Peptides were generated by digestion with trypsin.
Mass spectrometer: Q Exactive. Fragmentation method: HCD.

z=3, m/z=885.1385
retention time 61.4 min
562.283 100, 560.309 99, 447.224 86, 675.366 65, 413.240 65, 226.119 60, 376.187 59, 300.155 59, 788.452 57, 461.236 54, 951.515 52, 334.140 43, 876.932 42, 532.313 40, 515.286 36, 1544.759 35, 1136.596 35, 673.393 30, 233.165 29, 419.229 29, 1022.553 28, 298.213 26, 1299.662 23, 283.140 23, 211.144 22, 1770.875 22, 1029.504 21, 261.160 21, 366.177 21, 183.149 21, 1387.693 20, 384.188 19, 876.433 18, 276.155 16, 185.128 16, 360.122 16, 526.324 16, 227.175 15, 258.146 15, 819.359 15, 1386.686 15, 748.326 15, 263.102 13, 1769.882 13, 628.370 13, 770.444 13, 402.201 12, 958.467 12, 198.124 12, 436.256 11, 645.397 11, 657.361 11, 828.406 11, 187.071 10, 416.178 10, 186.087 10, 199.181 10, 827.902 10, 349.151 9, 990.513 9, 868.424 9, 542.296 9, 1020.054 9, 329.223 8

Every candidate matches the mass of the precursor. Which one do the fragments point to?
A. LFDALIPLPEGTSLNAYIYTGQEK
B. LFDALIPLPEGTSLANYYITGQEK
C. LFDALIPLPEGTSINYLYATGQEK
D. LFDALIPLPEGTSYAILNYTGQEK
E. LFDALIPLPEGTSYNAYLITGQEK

(E)
Matched b and y ion counts: 13 for A, 14 for B, 13 for C, 14 for D and 17 for E.

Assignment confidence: 90%
Marked peaks: internal IP-CO (183.149) | internal AL (185.128) | internal NA (186.087) | internal DA (187.071) | internal LI-CO (199.181) | internal IP (211.144) | internal LI (227.175) | a2 (233.165) | y2-H2O (258.146) | b2 (261.160) | internal FD (263.102) | y2 (276.155) | internal ALI (298.213) | internal DAL (300.155) | internal FDA (334.140) | internal YNA (349.151) | b3 (376.187) | internal DALI (413.240) | internal TGQE (416.178) | a4 (419.229) | b4 (447.224) | y4 (461.236) | a5 (532.313) | b5-H2O (542.296) | b5 (560.309) | y5 (562.283) | a6 (645.397) | y6-H2O (657.361) | b6 (673.393) | y6 (675.366) | b7 (770.444) | y7 (788.452) | y15-H2O(2+) (828.406) | y16-H2O(2+) (876.932) | y8 (951.515) | y9 (1022.553) | y10 (1136.596) | y11 (1299.662) | y12 (1386.686) | y12 13C (1387.693) | y14 (1544.759)